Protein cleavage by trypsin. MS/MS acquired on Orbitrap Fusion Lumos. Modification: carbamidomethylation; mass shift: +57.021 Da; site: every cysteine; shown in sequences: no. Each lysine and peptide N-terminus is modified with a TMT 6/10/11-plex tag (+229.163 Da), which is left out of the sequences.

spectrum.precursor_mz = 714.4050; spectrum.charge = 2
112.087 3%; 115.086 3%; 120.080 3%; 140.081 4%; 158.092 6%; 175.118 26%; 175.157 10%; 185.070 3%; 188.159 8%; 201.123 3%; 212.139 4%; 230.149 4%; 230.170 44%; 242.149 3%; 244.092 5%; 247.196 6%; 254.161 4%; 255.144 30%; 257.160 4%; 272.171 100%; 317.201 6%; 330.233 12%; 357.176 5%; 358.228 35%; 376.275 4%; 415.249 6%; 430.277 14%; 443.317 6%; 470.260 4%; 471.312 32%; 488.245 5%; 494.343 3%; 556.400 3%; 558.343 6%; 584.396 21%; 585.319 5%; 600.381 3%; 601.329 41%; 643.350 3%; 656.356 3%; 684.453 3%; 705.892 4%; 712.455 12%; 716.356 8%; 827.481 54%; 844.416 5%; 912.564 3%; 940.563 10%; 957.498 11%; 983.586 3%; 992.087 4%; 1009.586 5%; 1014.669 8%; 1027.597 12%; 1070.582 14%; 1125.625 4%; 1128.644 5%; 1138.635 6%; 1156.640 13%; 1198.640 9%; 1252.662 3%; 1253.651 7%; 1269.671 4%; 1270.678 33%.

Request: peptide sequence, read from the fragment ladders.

For the precursor at m/z 714.4050 in charge state 2+, the neutral mass is 1426.795 Da.

y ions read from the C-terminal end; the starting point is water plus a proton (19.018):
y1 175.118: +156.100 = R
y2 272.171: +97.053 = P
y4 488.245: +216.074 = a gap (could be D + T, or E + S, in either order)
y5 601.329: +113.084 = L/I
y6 716.356: +115.027 = D
y7 844.416: +128.060 = Q
y8 957.498: +113.082 = L/I
y9 1070.582: +113.084 = L/I
Last y ion to MH+: 357.22 = Q with the terminal +229.16

b ladder, read from the N-terminal end, beginning with a proton (1.007):
b1 358.228: +357.221 = Q with the terminal +229.16
b2 471.312: +113.084 = L/I
b3 584.396: +113.084 = L/I
b4 712.455: +128.059 = Q
b5 827.481: +115.026 = D
b6 940.563: +113.082 = L/I
b7 1027.597: +87.034 = S
b8 1156.640: +129.043 = E
Final b -> MH+ less water: 253.15 = a gap (could be P + R, in either order)

The peptide that matches is QLLQDISEPR, with a calculated mass of 1426.798 Da. These steps cannot tell L from I.

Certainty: very strong
Identified fragments: {"175.118": "y1", "272.171": "y2", "488.245": "y4", "601.329": "y5", "716.356": "y6", "844.416": "y7", "957.498": "y8", "1070.582": "y9", "358.228": "b1", "471.312": "b2", "584.396": "b3", "712.455": "b4", "827.481": "b5", "940.563": "b6", "1027.597": "b7", "1156.640": "b8", "158.092": "y1-NH3", "254.161": "y2-H2O", "255.144": "y2-NH3", "1009.586": "b7-H2O", "1138.635": "b8-H2O", "330.233": "a1", "443.317": "a2", "556.400": "a3", "912.564": "a6", "1128.644": "a8", "705.892": "precursor-NH3++", "201.123": "internal IS", "242.149": "internal LQ", "244.092": "internal QD", "357.176": "internal LQD", "470.260": "internal LLQD", "112.087": "R-NH3 immonium", "230.170": "tag ion"}